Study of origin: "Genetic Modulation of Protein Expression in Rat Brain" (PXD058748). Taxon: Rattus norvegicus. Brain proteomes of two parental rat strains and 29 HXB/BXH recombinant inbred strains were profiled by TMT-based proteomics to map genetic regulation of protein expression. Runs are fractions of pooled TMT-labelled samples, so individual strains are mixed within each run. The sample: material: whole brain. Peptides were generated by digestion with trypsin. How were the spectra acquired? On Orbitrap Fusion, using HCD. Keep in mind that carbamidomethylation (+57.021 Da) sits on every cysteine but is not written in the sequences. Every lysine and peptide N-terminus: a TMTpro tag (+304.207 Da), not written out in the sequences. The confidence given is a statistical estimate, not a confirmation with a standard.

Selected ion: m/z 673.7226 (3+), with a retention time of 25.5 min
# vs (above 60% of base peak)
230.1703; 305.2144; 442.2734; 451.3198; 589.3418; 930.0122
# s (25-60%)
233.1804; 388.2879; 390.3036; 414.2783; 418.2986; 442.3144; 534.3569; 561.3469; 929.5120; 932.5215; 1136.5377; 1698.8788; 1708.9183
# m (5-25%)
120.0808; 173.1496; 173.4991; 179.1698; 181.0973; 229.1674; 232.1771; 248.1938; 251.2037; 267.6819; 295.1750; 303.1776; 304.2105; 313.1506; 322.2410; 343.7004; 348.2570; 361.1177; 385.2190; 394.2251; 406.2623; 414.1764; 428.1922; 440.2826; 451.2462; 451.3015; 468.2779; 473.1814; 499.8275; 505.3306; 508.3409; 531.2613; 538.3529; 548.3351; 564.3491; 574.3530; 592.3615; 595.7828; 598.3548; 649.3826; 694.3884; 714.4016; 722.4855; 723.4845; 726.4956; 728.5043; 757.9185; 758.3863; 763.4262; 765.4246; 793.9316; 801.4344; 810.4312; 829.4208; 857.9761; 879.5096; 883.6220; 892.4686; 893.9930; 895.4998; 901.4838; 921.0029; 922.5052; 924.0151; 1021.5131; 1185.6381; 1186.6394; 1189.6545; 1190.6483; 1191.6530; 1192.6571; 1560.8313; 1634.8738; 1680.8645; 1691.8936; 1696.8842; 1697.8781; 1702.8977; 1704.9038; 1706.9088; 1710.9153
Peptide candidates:
1. LSSGNEEDKK (99%)
Monoisotopic mass: 2018.1466 Da; Precursor mass error: -0.3 ppm; Share of listed intensity explained: 27%; Cleavages seen: 9 of 9; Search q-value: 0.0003; Protein match: Cysteine and histidine-rich domain-containing protein 1 (Chordc1, D4A4T9); Location: 135-144; Taxon: Rattus norvegicus; Observed mass: 2018.146 Da
Annotated peaks: 305.2144 is cleaved tag | 390.3036 is a1 | 418.2986 is b1 | 442.3144 is y2++ | 451.3198 is y1 | 499.8275 is y3++ | 505.3306 is b2 | 564.3491 is y4++ | 574.3530 is b3-H2O | 592.3615 is b3 | 649.3826 is b4 | 714.4016 is y7++ | 757.9185 is y8++ | 763.4262 is b5 | 801.4344 is y9++ | 883.6220 is y2 | 892.4686 is b6 | 1021.5131 is b7 | 1136.5377 is b8